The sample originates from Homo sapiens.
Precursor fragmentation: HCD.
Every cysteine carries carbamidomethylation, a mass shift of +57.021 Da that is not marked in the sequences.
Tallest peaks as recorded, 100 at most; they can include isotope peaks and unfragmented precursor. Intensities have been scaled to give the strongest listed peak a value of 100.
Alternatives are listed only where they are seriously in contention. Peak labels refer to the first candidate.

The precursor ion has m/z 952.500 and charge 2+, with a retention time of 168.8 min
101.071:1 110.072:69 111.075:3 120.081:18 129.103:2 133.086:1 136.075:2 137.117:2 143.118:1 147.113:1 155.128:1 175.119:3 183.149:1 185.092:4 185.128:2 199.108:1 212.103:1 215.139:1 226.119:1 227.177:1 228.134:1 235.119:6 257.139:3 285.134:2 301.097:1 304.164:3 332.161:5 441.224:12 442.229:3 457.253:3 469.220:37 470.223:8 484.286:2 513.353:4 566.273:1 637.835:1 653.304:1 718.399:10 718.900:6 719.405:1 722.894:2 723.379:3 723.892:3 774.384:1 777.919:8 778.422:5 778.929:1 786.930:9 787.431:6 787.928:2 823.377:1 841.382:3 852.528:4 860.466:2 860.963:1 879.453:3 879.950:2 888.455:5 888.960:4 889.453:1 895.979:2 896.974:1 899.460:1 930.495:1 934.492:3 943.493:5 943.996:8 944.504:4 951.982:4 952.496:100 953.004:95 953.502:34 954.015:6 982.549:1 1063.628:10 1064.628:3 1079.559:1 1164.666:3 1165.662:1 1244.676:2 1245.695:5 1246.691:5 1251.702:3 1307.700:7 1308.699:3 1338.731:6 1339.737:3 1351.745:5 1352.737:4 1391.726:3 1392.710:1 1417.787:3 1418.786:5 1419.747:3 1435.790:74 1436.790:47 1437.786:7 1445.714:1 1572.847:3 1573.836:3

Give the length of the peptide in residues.
17 residues.

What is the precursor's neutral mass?
Applying (m/z − 1.00728) × 2 yields 1902.985 Da.

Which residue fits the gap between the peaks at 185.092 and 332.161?
It works out to 147.069, which fits phenylalanine (F) (residue mass 147.068).

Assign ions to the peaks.
y1 +K: 147.113
y4 +RPI: 513.353
y7 +PLE: 852.528
y9 +PN: 1063.628
y10 +T: 1164.666
y11 +S: 1251.702
y12 +S: 1338.731
y13 +P: 1435.790
y13++: 718.399
y14 +H: 1572.847
y14++: 786.930
y15++ +F: 860.466
y16++ +A: 895.979
b2 +[Acetyl]-AA: 185.092
b3 +F: 332.161
b4 +H: 469.220
b5 +P: 566.273
b6 +S: 653.304
b8 +ST: 841.382
b14++: 774.384
b16++ +PI: 879.453
y1-H2O: 129.103
y13-H2O: 1417.787
y14-H2O++: 777.919
b8-H2O: 823.377
a3: 304.164
a4: 441.224
precursor-H2O++: 943.493
precursor-NH3++: 943.996
int TP: 199.108
int PN: 212.103
int HP: 235.119
int FH-CO: 257.139
int FH: 285.134
int PSSTP: 470.223
Imm-H: 110.072
Imm-F: 120.081
Imm-H M+1: 111.075
a4 M+1: 442.229
y13++ M+1: 718.900
y13++ M+2: 719.405
y14-H2O++ M+1: 778.422
y14-H2O++ M+2: 778.929
y14++ M+1: 787.431
y14++ M+2: 787.928
y15++ M+1: 860.963
b16++ M+1: 879.950
precursor-NH3++ M+1: 944.504
y9 M+1: 1064.628
y10 M+1: 1165.662
y12 M+1: 1339.737
y13-H2O M+1: 1418.786
y13 M+1: 1436.790
y13 M+2: 1437.786

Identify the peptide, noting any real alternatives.
[Acetyl]-AAFHPSSTPNPLERPIK
Assignment confidence: 90%